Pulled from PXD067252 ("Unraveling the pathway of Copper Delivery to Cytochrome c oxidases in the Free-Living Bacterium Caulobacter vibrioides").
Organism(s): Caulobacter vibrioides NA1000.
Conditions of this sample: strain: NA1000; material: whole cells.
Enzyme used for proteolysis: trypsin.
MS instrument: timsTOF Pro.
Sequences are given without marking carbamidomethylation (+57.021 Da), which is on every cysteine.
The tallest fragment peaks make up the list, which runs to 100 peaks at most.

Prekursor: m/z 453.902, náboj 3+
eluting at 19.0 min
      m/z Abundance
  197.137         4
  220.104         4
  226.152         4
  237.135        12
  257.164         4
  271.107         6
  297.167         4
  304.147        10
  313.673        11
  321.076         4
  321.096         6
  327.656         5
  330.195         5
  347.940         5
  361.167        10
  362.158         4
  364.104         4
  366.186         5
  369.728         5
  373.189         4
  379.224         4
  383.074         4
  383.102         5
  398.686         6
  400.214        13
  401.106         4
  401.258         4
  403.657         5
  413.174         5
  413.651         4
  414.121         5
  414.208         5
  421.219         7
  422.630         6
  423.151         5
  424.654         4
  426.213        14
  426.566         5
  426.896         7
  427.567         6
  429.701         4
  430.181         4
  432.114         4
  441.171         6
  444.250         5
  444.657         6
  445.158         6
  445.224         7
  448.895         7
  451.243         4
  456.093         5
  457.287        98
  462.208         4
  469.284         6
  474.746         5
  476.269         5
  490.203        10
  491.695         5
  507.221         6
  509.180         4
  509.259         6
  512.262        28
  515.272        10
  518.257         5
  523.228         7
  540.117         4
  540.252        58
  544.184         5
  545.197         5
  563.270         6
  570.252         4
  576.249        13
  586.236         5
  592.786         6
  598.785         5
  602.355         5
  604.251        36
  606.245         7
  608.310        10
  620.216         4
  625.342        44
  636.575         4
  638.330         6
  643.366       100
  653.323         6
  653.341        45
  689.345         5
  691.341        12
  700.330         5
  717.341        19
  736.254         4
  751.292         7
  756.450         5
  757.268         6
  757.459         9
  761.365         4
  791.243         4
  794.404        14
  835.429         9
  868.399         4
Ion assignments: 297.167 b3-CH4SO | 304.147 b2 | 313.673 y5-NH3(2+) | 361.167 b3 | 426.213 b4-CH4SO | 457.287 y4 | 490.203 b4 | 540.252 b5-CH4SO | 586.236 b5-H2O | 598.785 b10-NH3(2+) | 604.251 b5 | 643.366 y5 | 717.341 b6 | 756.450 y6
Potential peptides:
1. RM(ox)GENLWGRPK [99%]
Modified residues: oxidation on M2 | Chemical formula: C58H94N20O16S | Theoretical neutral mass: 1358.6877 Da | Explained intensity: 39% | Bonds covered: 6 of 10 | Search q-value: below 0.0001 | From protein: Small ribosomal subunit protein uS4 (rpsD, B8H053) | Location: 14-24 | Taxon: Caulobacter vibrioides | Residues whose order the peaks leave open: R1-M2, G8-K11